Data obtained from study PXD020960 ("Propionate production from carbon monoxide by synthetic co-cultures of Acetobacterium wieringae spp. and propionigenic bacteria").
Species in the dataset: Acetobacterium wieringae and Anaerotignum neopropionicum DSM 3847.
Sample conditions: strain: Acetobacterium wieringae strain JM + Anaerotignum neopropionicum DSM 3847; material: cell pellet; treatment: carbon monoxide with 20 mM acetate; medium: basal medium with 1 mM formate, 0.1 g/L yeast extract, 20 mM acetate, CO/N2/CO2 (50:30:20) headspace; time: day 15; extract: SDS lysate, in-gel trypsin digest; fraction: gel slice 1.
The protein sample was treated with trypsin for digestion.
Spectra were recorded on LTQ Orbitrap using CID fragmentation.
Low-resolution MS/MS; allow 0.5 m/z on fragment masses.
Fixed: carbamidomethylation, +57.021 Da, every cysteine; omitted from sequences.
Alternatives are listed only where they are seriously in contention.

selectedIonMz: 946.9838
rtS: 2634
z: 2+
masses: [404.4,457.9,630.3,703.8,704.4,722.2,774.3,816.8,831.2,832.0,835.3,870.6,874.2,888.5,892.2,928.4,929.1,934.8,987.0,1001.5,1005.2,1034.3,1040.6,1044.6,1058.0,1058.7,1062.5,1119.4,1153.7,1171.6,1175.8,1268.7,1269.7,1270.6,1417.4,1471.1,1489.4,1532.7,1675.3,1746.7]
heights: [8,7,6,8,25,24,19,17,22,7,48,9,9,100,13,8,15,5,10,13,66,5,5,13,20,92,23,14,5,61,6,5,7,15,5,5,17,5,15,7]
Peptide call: EACDFVIGLGGGSIIDAAK
How sure: 0.90
Elemental formula: C82H133N21O28S
Bond coverage: 11 of 18
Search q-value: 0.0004
Protein: Alcohol dehydrogenase 2 (adhB, A0A136WHM9)
Protein's organism: Anaerotignum neopropionicum
Measured neutral mass: 1891.953 Da
Residues the ladder does not order: E1-C3, D4-F5, G12-S13, D16-A18
Fragment annotation: 404.4 y(4) | 457.9 b(4)-H2O | 630.3 y(6) | 704.4 b(6)-H2O | 722.2 b(6) | 774.3 y(8) | 831.2 y(9) | 832.0 y(9) M+1 | 835.3 b(7) | 874.2 b(8)-H2O | 888.5 y(10) | 892.2 b(8) | 1001.5 y(11) | 1005.2 b(9) | 1034.3 a(10) | 1040.6 y(12)-H2O | 1058.7 y(12) | 1062.5 b(10) | 1119.4 b(11) | 1153.7 y(13)-H2O | 1171.6 y(13) | 1270.6 y(14) | 1489.4 b(15) | 1532.7 y(16) | 1746.7 b(18)